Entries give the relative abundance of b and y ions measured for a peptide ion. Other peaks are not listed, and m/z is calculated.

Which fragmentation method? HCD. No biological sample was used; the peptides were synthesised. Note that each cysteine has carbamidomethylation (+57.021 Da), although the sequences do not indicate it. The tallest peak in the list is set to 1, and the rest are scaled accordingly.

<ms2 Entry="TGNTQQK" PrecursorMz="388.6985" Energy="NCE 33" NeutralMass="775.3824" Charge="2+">
<mz>147.113 159.076 273.119 275.171 403.230 504.278</mz>
<rel_int>0.108 0.005 0.015 0.010 0.285 1.000</rel_int>
<annotation>"y1" "b2" "b3" "y2" "y3" "y4"</annotation>
</ms2>

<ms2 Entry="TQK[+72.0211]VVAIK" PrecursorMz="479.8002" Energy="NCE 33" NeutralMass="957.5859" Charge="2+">
<mz>147.113 230.114 260.197 331.234 365.247 429.276 430.230 430.302 529.298 529.371 628.366 699.404 729.487 857.545</mz>
<rel_int>0.795 0.475 0.325 0.506 0.025 0.062 0.304 0.466 0.105 0.524 0.067 0.037 1.000 0.093</rel_int>
<annotation>"y1" "b2" "y2" "y3" "y6^2" "y7^2" "b3" "y4" "b4" "y5" "b5" "b6" "y6" "y7"</annotation>
</ms2>

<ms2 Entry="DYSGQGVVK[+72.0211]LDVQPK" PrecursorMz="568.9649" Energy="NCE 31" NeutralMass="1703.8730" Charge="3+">
<mz>147.113 244.166 279.098 366.130 372.224 471.293 499.798 549.332 586.320 608.231 699.404 707.299 713.899 806.368 899.520 998.588 1097.656 1154.678</mz>
<rel_int>0.330 0.889 0.368 0.032 0.060 0.224 0.089 1.000 0.511 0.202 0.495 0.348 0.070 0.096 0.350 0.298 0.014 0.074</rel_int>
<annotation>"y1" "y2" "b2" "b3" "y3" "y4" "y8^2" "y9^2" "y5" "b6" "y6" "b7" "y13^2" "b8" "y7" "y8" "y9" "y10"</annotation>
</ms2>

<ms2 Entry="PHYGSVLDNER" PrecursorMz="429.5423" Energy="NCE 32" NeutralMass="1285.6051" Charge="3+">
<mz>175.119 199.595 209.606 235.119 267.119 271.622 304.162 321.156 323.661 373.196 377.698 398.182 418.204 435.211 455.204 533.231 542.236 641.304 646.315 745.384 754.388 832.416 869.415 889.437 983.458</mz>
<rel_int>0.206 0.002 0.010 0.299 0.014 0.029 0.083 0.004 0.045 0.008 0.005 0.051 0.441 0.001 0.054 1.000 0.252 0.346 0.491 0.029 0.014 0.006 0.001 0.001 0.001</rel_int>
<annotation>"y1" "b3^2" "y3^2" "b2" "y4^2" "b5^2" "y2" "b6^2" "y5^2" "y6^2" "b7^2" "b3" "y3" "b8^2" "b4" "y4" "b5" "b6" "y5" "y6" "b7" "y7" "b8" "y8" "b9"</annotation>
</ms2>

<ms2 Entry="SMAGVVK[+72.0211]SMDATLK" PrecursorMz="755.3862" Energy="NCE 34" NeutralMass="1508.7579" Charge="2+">
<mz>147.113 219.080 260.197 290.117 347.138 383.194 432.282 446.207 532.786 547.309 765.381 965.497 1064.566 1220.656 1291.693</mz>
<rel_int>0.325 0.387 0.080 0.210 0.204 0.113 0.181 0.120 0.112 0.099 0.545 0.475 1.000 0.199 0.177</rel_int>
<annotation>"y1" "b2" "y2" "b3" "b4" "y7^2" "y4" "b5" "y9^2" "y5" "y7" "y8" "y9" "y11" "y12"</annotation>
</ms2>

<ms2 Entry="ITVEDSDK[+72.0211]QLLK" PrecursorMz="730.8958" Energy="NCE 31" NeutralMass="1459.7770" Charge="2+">
<mz>147.113 215.139 260.197 314.207 373.281 443.250 480.730 501.340 509.774 544.759 558.277 574.296 601.301 623.830 645.309 701.456 760.336 816.483 903.515 1018.542 1088.511 1147.584 1201.595 1246.652 1347.700</mz>
<rel_int>0.509 0.876 0.348 0.161 0.186 0.131 0.013 0.143 0.050 0.008 0.044 0.039 0.005 0.061 0.037 0.212 0.021 0.164 0.339 0.747 0.023 1.000 0.023 0.517 0.317</rel_int>
<annotation>"y1" "b2" "y2" "b3" "y3" "b4" "b8^2" "y4" "y8^2" "b9^2" "b5" "y9^2" "b10^2" "y10^2" "b6" "y5" "b7" "y6" "y7" "y8" "b9" "y9" "b10" "y10" "y11"</annotation>
</ms2>

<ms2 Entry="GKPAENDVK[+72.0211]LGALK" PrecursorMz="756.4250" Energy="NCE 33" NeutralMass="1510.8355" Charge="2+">
<mz>147.113 186.124 260.197 283.176 331.234 354.214 388.255 483.256 501.340 615.340 663.867 701.456 712.326 727.914 800.524 811.394 915.551 1029.594 1124.595 1158.636 1181.616 1229.674 1252.653 1326.726</mz>
<rel_int>0.247 0.275 0.165 0.024 0.058 0.017 0.330 0.026 0.256 0.085 1.000 0.256 0.033 0.025 0.184 0.021 0.143 0.287 0.023 0.405 0.045 0.330 0.062 0.508</rel_int>
<annotation>"y1" "b2" "y2" "b3" "y3" "b4" "y4" "b5" "y5" "y11^2" "y12^2" "y6" "b7" "y13^2" "y7" "b8" "y8" "y9" "b10" "y10" "b11" "y11" "b12" "y12"</annotation>
</ms2>

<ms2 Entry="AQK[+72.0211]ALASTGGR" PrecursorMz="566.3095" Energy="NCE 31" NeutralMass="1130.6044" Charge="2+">
<mz>175.119 200.103 232.140 289.162 328.192 366.704 390.210 400.219 422.232 466.762 471.256 477.242 479.254 530.791 548.279 584.340 655.377 661.363 732.400 742.409 932.516 1060.575</mz>
<rel_int>0.148 0.440 0.101 0.087 0.007 0.006 0.106 0.574 0.001 0.105 0.130 0.352 0.001 0.025 0.818 0.047 0.023 0.695 1.000 0.009 0.771 0.001</rel_int>
<annotation>"y1" "b2" "y2" "y3" "b6^2" "y8^2" "y4" "b3" "b8^2" "y9^2" "b4" "y5" "b10^2" "y10^2" "y6" "b5" "b6" "y7" "y8" "b7" "y9" "y10"</annotation>
</ms2>

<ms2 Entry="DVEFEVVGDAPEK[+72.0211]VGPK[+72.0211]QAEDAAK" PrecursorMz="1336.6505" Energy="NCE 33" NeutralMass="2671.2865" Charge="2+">
<mz>215.103 218.150 344.145 404.214 491.214 604.294 620.256 719.325 1029.521 1086.543 1185.611 1385.727 1611.822</mz>
<rel_int>0.257 0.083 0.604 0.119 0.392 0.436 0.553 0.278 0.448 1.000 0.306 0.176 0.310</rel_int>
<annotation>"b2" "y2" "b3" "y4" "b4" "y6" "b5" "b6" "y9" "y10" "y11" "y12" "y14"</annotation>
</ms2>

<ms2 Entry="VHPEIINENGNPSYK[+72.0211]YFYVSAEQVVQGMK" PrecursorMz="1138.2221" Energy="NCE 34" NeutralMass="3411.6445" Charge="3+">
<mz>147.113 237.135 335.175 463.230 463.233 562.302 661.370 689.398 789.429 918.471 964.463 989.508 1076.541 1103.548 1175.609 1217.591 1338.672 1485.741 1564.739 1648.804</mz>
<rel_int>0.304 0.324 0.344 0.388 0.388 0.474 0.242 0.155 0.230 0.226 0.191 0.263 1.000 0.173 0.512 0.607 0.488 0.253 0.229 0.185</rel_int>
<annotation>"y1" "b2" "y3" "b4" "y4" "y5" "y6" "b6" "y7" "y8" "b16^2" "y9" "y10" "b10" "y11" "b11" "y12" "y13" "b14" "y14"</annotation>
</ms2>